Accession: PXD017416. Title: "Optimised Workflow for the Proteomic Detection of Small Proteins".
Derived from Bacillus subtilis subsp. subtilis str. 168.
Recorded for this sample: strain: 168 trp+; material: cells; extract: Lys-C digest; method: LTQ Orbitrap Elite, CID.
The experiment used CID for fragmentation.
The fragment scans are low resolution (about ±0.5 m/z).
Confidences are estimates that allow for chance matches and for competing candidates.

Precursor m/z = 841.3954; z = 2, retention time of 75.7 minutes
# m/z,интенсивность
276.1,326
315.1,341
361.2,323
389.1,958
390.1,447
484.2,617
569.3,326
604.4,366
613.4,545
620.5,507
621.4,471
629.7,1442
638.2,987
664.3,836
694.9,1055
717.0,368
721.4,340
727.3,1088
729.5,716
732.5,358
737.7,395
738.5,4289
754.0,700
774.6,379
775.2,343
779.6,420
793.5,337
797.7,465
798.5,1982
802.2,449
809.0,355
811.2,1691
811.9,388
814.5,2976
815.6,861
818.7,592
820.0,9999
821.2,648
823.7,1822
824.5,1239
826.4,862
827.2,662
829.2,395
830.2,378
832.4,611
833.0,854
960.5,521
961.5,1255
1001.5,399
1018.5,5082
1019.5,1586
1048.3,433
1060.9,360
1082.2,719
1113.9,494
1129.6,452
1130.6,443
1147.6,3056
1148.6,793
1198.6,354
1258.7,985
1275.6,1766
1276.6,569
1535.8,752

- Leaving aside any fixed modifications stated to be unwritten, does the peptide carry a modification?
  Yes, it bears carbamylation on the N-terminus.

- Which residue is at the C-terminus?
  K, that is, lysine.

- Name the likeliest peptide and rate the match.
  [+43.0058]-YSIQEGFSNESHLK [probable]

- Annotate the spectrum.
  [(276.1, "b2-H2O"), (389.1, "b3-H2O"), (484.2, "y4"), (613.4, "y5"), (638.2, "y11++"), (664.3, "b5"), (694.9, "y12++"), (721.4, "b6"), (727.3, "y6"), (738.5, "y13++"), (814.5, "y7"), (815.6, "y7 M+1"), (832.4, "parent-H2O++"), (961.5, "y8"), (1001.5, "y9-NH3"), (1018.5, "y9"), (1019.5, "y9 M+1"), (1129.6, "y10-H2O"), (1147.6, "y10"), (1148.6, "y10 M+1"), (1198.6, "b10"), (1258.7, "y11-NH3"), (1275.6, "y11"), (1276.6, "y11 M+1"), (1535.8, "b13")]

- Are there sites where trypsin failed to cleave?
  Missed cleavages: none.